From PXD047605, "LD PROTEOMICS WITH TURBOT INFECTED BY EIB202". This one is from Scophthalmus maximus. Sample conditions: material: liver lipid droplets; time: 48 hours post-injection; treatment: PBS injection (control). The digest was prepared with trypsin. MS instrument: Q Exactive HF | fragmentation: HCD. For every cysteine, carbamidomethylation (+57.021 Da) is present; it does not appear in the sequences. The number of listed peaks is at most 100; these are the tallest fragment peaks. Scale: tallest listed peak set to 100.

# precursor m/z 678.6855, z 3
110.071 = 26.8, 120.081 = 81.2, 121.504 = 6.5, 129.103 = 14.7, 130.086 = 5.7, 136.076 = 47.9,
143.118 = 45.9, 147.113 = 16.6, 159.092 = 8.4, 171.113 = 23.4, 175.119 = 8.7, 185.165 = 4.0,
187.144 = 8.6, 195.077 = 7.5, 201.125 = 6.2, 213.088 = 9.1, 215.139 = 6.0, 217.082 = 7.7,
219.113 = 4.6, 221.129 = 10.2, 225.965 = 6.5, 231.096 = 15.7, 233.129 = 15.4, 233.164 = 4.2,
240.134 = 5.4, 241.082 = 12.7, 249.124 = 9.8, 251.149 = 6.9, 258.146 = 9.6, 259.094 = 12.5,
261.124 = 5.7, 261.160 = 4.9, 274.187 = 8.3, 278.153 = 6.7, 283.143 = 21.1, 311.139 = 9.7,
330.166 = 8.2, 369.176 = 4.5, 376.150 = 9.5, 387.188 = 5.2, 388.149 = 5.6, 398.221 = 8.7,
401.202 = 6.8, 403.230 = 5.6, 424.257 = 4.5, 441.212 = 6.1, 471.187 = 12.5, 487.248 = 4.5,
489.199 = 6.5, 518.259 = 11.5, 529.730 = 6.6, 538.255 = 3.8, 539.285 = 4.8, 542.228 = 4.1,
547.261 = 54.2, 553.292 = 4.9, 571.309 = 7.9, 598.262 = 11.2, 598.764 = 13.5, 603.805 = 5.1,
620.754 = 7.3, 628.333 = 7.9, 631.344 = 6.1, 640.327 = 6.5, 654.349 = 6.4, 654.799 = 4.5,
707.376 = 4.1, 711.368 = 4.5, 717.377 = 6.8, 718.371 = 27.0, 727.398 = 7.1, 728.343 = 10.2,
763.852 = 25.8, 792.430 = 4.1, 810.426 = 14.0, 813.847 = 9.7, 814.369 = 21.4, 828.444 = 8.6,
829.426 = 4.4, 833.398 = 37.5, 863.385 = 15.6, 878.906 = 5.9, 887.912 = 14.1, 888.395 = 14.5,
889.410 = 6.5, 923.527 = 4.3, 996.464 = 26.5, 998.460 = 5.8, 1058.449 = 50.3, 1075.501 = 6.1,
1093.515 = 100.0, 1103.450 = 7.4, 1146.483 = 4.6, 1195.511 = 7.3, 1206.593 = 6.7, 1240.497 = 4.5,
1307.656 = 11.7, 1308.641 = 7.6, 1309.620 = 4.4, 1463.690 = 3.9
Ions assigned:
mz,ion
136.08,imm. Y
143.12,a2
171.11,b2
175.12,y1
187.14,TL-CO internal
201.13,VT internal
215.14,TL internal
217.08,SE internal
233.13,PY-CO internal
240.13,b3-H2O
258.15,b3
261.12,PY internal
274.19,y2
330.17,SEL internal
369.18,b4-H2O
376.15,PYD internal
387.19,b4
401.20,SELA internal
403.23,y3
518.26,y4
538.26,y9-H2O^2
547.26,y9^2
553.29,b6-H2O
571.31,b6
603.81,y10^2
628.33,b7
631.34,y5
718.37,y6
727.40,b8
810.43,b9-H2O
828.44,b9
833.40,y7
923.53,b10-H2O
996.46,y8
1075.50,y9-H2O
1093.52,y9
1206.59,y10
1307.66,y11
Rank 1: AVSELAGVTLPYDSLDEVR [confident, 99%]
Intensity explained: 47%
Backbone bonds with an ion: 16 of 18
Order taken from the database: A1-V2, L5-A6